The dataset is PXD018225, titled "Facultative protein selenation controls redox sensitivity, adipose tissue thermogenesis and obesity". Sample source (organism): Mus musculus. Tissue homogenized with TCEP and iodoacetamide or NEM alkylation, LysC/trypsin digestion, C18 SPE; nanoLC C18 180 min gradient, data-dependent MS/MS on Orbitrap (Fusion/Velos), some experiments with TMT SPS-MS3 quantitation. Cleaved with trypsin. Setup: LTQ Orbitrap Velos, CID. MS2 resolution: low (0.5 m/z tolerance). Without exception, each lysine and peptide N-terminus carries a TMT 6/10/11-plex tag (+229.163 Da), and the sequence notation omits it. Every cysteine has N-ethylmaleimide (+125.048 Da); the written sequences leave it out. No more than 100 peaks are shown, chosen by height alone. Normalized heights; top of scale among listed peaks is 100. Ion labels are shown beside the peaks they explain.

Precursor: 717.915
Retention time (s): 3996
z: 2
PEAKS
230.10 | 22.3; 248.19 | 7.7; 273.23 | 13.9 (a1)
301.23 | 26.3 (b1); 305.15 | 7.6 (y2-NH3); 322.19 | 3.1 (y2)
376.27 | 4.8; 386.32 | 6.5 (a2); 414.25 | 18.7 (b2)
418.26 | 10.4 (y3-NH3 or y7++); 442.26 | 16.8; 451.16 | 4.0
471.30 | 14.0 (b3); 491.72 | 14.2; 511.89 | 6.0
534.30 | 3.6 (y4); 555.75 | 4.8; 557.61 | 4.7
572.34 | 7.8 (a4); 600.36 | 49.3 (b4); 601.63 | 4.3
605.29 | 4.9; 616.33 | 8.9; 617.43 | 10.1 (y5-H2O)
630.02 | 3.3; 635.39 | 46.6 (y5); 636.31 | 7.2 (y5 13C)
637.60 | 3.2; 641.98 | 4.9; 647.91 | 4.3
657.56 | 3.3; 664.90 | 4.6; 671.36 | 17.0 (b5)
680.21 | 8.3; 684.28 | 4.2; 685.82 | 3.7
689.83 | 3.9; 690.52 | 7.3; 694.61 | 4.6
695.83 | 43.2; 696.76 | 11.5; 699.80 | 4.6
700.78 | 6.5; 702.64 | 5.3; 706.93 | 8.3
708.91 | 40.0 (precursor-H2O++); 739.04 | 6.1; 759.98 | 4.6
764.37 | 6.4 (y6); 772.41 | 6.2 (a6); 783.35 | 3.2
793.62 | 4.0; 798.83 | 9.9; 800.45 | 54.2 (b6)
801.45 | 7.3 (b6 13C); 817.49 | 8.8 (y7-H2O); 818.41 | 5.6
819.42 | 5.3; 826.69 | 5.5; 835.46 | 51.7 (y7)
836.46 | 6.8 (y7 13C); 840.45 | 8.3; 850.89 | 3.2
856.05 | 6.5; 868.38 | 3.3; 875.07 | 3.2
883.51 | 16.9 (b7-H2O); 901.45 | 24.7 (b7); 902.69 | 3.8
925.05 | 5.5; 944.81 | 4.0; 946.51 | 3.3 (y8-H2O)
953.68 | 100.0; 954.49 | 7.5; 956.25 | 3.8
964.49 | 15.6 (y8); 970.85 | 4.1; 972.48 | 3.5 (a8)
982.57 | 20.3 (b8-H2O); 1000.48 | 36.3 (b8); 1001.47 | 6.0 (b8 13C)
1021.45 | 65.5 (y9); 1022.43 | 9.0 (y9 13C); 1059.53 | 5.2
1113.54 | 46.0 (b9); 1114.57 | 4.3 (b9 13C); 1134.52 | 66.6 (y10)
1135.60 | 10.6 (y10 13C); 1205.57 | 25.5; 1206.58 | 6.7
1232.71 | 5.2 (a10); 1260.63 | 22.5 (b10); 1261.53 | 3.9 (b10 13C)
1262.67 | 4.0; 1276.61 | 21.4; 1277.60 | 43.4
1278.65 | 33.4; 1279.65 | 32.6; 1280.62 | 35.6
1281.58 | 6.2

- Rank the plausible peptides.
  1. ALGEAETVLFR (0.99)

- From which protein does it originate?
  tRNA endonuclease ANKZF1 (Ankzf1, Q80UU1), residues 311 to 321.